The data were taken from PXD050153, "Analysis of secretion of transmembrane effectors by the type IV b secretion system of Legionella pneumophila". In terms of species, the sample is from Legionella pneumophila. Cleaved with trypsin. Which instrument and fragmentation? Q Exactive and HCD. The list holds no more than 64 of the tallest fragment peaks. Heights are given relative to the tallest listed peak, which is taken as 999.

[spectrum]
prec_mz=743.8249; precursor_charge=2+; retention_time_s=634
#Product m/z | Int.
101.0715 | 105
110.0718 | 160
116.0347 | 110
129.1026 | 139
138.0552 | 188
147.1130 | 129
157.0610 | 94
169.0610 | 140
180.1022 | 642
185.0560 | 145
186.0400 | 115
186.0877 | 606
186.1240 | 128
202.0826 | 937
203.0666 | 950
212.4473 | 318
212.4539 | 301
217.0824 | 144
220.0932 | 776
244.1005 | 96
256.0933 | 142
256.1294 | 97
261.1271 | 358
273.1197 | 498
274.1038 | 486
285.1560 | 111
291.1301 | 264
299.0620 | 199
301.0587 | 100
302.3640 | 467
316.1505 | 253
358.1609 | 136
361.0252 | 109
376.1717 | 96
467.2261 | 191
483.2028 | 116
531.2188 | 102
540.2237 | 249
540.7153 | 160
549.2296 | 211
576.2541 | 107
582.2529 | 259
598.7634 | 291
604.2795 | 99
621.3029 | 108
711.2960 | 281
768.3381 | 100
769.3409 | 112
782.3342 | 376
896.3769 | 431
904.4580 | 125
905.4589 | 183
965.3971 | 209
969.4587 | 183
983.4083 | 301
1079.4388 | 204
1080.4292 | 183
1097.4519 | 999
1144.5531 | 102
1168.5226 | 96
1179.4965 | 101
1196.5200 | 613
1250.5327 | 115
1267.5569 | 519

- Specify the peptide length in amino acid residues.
  14 residues in total.

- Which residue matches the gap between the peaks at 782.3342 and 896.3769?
  Subtraction gives 114.0427, which matches the residue mass of asparagine (N) (114.0429).

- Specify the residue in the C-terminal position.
  Serine [S].

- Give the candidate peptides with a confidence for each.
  {"SEIHDEANSNVANS": "confident"}

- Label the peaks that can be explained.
  1097.4519  b10
203.0666  y2-NH3
202.0826  y2-H2O
220.0932  y2
1196.5200  b11
186.0877  internal AN
1267.5569  b12
273.1197  y3-H2O
274.1038  y3-NH3
896.3769  b8
782.3342  b7
983.4083  b9
598.7634  b11^2+
711.2960  b6
291.1301  y3
582.2529  b5
540.2237  b10-H2O^2+
549.2296  b10^2+
965.3971  b9-H2O
1079.4388  b10-H2O
467.2261  b4
1080.4292  b10-NH3
540.7153  b10-NH3^2+
110.0718  imm H
217.0824  b2
483.2028  b9-H2O^2+
1250.5327  b12-NH3
285.1560  internal NVA
1179.4965  b11-NH3
1168.5226  a11

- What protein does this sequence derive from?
  Multidrug transporter MdfA (JBJ86_01635, A0AAN5PH85), residues 413 to 426; the same sequence is also encoded elsewhere (other genes: 1).

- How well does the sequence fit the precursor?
  Referenced to the computed m/z of 743.8239, the error is +1.4 ppm.

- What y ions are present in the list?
  y2 and y3.

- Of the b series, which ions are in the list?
  b2, b4, b5, b6, b7, b8, b9, b10, b11 and b12.